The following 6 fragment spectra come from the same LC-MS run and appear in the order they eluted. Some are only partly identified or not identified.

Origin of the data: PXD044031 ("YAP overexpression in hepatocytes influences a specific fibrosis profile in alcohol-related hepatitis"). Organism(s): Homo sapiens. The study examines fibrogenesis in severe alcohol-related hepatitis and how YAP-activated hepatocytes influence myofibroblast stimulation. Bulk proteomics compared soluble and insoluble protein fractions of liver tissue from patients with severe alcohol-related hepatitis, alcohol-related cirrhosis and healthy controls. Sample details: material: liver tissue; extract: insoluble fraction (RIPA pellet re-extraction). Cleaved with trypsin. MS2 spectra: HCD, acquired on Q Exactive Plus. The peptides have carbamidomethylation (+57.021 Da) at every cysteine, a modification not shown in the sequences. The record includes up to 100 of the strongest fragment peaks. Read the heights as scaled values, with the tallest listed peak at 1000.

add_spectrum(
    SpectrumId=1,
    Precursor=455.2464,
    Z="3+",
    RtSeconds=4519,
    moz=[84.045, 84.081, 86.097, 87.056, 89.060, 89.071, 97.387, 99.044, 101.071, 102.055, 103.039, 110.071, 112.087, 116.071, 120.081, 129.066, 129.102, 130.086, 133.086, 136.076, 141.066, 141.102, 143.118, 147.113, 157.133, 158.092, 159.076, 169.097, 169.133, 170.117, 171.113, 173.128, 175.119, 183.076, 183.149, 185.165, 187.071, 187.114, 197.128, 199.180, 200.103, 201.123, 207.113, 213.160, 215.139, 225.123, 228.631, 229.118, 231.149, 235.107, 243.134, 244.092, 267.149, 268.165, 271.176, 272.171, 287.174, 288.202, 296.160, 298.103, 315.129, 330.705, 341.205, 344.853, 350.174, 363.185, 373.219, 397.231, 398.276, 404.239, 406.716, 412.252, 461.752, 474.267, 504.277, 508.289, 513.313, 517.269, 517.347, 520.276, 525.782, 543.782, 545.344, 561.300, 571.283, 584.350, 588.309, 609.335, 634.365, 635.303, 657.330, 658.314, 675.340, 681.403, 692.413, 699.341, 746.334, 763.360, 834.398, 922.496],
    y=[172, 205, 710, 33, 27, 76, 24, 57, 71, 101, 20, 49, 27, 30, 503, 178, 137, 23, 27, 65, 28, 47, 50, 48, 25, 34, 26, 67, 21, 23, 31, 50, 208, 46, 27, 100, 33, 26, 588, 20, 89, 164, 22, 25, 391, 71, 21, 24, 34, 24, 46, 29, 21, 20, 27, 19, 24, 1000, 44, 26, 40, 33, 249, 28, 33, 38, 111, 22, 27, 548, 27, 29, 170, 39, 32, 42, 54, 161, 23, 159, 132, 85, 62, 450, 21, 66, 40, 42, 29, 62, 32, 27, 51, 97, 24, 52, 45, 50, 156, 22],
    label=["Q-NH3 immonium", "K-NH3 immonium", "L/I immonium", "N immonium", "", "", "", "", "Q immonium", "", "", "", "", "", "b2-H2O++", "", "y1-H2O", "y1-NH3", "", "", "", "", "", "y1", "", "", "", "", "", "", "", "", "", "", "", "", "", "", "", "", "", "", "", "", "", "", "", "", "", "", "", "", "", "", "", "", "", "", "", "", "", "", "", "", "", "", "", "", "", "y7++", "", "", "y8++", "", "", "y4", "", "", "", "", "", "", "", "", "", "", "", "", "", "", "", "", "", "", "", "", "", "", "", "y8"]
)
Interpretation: KQANDLVSTLM(ox)K
Reliability: medium

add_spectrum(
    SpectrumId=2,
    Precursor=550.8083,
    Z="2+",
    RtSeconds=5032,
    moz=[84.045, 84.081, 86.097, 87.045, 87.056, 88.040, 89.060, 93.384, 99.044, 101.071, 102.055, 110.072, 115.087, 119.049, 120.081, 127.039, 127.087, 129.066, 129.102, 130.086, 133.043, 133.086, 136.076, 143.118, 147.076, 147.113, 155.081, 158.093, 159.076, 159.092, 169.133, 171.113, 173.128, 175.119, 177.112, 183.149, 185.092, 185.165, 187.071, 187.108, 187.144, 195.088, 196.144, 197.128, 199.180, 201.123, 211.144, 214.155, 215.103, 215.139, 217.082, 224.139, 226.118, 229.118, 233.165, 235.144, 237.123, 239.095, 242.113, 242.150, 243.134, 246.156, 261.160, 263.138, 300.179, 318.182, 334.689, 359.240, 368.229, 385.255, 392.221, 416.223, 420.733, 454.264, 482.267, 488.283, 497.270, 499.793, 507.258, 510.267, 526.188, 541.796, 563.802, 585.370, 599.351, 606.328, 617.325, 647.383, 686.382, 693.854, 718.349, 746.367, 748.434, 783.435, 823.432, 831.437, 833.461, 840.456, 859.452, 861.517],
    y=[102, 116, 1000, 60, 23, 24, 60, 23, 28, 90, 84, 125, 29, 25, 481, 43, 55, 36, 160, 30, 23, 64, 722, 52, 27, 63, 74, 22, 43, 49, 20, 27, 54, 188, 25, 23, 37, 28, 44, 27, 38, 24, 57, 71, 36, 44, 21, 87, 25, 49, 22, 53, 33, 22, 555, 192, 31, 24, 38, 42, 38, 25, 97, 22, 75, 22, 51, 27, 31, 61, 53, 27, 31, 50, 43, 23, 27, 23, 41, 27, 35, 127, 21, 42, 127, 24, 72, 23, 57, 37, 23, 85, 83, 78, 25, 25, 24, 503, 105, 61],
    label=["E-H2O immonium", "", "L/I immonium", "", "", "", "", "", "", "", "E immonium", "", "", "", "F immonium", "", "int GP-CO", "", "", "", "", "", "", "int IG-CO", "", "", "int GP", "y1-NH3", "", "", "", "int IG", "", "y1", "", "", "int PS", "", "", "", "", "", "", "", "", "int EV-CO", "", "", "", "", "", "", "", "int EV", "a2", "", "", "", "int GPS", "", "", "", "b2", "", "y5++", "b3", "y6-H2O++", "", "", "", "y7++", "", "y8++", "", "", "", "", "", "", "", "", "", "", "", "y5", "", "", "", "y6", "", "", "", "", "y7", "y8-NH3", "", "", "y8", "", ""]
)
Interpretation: FIGPSPEVVR
Reliability: high

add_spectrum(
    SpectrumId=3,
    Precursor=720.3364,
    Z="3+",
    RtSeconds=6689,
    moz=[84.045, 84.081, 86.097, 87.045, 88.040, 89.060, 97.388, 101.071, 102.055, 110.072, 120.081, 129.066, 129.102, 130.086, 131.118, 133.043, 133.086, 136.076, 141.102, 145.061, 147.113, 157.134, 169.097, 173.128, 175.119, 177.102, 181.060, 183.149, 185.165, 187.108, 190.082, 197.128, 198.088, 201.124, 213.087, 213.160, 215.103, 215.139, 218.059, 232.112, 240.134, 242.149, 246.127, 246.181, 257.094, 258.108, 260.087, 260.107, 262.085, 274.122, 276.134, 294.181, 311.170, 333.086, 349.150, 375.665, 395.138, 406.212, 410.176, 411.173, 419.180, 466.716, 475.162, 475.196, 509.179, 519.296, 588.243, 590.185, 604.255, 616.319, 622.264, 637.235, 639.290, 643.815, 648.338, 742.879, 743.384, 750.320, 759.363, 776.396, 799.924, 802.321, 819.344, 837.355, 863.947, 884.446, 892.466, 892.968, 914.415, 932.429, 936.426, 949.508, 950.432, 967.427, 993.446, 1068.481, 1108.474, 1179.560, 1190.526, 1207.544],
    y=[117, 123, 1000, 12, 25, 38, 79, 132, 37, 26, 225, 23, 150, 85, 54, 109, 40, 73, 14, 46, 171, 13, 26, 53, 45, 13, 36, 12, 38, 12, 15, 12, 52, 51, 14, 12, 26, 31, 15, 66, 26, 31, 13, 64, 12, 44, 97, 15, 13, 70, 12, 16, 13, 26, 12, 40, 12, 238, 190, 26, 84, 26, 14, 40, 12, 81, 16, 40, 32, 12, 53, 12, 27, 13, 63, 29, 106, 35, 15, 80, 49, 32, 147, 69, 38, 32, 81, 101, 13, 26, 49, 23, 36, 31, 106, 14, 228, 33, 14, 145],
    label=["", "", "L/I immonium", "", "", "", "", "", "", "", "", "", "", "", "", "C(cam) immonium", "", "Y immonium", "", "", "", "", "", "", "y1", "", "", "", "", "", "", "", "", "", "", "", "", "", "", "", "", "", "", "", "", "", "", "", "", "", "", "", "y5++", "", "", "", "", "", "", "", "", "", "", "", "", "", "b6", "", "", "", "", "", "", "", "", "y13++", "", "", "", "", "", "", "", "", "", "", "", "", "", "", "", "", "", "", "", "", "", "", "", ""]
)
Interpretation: SSPVCGSGMTSLLM(ox)NSVYPR
Reliability: very low
Runners-up: SSPVCGSGM(ox)TSLLMNSVYPR [very low]
Positional isomers that this scan does not fully resolve.

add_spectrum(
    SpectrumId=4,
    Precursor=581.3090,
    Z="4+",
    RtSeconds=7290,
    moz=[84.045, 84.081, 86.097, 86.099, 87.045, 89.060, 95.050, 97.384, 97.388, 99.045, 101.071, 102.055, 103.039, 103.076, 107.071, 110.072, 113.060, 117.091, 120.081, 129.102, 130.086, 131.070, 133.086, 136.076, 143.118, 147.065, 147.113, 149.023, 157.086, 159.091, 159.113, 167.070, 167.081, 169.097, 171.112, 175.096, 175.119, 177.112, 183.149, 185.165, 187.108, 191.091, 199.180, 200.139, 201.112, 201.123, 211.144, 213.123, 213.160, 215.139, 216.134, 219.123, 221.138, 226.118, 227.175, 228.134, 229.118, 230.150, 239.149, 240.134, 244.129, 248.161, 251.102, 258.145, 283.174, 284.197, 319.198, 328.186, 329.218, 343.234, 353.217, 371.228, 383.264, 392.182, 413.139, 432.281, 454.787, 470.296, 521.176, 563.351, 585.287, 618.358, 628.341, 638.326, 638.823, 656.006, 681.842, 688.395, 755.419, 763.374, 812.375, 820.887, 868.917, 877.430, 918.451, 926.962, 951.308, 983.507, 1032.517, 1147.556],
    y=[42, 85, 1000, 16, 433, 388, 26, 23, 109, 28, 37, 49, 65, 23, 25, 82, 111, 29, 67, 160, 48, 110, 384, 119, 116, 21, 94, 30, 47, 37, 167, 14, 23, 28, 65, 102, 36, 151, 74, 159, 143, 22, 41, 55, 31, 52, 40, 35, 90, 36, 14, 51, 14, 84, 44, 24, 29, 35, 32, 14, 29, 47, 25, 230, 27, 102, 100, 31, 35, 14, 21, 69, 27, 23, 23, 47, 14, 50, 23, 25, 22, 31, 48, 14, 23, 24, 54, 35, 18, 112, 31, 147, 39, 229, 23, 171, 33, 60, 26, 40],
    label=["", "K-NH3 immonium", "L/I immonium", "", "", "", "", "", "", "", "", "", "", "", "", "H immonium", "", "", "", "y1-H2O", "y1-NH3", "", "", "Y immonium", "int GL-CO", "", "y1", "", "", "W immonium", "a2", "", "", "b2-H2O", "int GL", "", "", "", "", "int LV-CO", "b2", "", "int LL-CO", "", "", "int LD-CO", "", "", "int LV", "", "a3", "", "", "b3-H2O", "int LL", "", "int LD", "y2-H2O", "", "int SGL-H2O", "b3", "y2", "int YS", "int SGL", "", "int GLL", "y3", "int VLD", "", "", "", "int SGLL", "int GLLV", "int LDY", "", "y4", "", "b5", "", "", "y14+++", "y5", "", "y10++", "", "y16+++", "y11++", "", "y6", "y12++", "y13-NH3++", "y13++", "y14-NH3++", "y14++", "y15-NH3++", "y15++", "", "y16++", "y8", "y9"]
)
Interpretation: VSGLLVLDYSKDYNHWLATK
Reliability: high

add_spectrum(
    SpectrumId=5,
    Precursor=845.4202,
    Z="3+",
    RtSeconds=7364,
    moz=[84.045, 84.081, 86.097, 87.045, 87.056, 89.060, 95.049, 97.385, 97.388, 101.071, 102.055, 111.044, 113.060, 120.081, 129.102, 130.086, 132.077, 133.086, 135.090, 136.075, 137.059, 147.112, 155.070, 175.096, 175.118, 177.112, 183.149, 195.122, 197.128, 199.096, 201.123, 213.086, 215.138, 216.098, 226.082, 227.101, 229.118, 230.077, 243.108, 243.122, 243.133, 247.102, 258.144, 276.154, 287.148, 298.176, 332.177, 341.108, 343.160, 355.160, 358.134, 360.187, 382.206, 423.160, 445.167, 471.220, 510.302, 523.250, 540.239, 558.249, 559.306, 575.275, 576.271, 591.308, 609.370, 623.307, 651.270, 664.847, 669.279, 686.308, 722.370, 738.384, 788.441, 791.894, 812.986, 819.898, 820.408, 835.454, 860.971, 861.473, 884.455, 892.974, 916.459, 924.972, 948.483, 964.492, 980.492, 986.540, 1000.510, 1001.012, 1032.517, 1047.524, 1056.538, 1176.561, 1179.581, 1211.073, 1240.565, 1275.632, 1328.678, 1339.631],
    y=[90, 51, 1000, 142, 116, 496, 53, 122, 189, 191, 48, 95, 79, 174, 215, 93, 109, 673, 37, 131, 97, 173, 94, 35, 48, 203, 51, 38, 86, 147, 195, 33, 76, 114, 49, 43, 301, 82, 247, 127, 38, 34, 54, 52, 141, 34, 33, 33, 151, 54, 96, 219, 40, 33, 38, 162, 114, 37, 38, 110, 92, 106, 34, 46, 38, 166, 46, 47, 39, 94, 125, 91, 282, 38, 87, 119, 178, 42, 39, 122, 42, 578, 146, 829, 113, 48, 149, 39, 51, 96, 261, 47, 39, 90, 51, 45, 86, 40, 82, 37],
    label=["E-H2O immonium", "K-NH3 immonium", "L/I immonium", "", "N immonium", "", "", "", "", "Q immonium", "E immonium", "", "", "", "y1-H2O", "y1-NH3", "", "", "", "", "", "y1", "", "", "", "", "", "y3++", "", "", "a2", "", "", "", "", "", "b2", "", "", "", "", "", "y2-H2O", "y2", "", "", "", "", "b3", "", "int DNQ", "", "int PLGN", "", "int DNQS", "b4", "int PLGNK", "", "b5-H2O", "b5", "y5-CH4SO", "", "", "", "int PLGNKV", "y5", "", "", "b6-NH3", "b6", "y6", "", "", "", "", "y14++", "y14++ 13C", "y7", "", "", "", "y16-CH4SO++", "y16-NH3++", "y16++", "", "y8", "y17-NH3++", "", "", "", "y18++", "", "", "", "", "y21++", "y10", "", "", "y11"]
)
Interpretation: IDNQSQPLGNKVEM(ox)EIVSM(ox)LEK
Reliability: high

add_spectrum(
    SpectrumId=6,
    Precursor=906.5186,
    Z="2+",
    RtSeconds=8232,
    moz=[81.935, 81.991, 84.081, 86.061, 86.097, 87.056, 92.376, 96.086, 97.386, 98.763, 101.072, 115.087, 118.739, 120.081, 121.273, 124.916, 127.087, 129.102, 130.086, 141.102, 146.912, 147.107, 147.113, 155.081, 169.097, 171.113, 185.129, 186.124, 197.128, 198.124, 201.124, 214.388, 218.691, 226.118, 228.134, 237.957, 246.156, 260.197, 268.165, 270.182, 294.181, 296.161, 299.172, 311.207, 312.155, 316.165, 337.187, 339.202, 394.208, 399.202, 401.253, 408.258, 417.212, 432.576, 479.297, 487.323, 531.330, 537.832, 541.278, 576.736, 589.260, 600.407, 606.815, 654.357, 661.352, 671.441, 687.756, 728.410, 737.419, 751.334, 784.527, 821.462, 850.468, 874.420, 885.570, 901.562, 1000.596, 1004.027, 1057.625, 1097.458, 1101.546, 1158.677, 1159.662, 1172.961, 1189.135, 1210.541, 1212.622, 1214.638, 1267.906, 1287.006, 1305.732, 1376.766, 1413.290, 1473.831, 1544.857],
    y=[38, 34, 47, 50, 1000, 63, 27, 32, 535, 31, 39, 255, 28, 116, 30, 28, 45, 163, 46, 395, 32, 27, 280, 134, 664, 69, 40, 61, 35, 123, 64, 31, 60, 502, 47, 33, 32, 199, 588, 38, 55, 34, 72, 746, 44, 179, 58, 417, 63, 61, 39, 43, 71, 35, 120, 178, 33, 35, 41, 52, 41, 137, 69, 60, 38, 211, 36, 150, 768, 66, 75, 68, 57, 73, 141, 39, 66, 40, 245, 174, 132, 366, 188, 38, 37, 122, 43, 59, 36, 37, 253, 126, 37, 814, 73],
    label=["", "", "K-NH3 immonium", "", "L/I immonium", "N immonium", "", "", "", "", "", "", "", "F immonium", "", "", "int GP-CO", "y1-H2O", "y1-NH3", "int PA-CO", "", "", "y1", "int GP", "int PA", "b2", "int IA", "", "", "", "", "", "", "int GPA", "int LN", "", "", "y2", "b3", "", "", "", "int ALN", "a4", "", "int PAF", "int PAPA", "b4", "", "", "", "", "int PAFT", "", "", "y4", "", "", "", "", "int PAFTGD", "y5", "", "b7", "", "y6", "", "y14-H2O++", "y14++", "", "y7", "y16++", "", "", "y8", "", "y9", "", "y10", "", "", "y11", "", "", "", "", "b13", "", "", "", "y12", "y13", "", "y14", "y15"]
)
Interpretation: IGPAPAFTGDTIALNIIK
Reliability: high